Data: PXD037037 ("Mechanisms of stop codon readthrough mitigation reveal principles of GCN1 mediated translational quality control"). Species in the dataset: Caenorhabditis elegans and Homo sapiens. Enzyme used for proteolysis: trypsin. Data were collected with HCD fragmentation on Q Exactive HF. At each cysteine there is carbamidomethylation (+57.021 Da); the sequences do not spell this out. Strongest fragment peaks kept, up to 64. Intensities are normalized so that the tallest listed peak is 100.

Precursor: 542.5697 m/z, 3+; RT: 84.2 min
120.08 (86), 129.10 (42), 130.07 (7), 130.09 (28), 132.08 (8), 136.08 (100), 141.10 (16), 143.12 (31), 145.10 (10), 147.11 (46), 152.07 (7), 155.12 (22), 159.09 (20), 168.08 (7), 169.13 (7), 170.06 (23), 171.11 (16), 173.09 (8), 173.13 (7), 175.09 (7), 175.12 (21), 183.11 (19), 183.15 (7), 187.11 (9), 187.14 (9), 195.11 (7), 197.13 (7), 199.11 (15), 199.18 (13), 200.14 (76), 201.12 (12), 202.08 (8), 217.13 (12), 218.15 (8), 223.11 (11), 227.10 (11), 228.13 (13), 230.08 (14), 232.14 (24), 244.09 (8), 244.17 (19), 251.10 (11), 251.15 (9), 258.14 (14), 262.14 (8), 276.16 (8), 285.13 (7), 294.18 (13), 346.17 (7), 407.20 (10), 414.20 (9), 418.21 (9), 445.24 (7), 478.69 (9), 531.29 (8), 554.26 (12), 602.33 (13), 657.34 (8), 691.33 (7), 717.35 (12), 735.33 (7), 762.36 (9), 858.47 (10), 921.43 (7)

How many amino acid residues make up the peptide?
Residue count: 13.

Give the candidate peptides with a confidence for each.
- NINDEDYAHFMEK: 0.99

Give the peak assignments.
ion	m/z
y1	147.11
y2	276.16
y3	407.20
y4	554.26
y5	691.33
y5++	346.17
y6	762.36
b2	228.13
y1-H2O	129.10
y1-NH3	130.09
y2-H2O	258.14
a2	200.14
internal ND-CO	202.08
internal ND	230.08
internal HF	285.13
immonium F	120.08
immonium Y	136.08

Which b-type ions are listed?
b2.

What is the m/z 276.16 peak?
m/z 276.16 = y2; the last 2 residues (EK), charge 1+.

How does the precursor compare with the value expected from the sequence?
By calculation the m/z is 542.5682, which means an error of +2.8 ppm.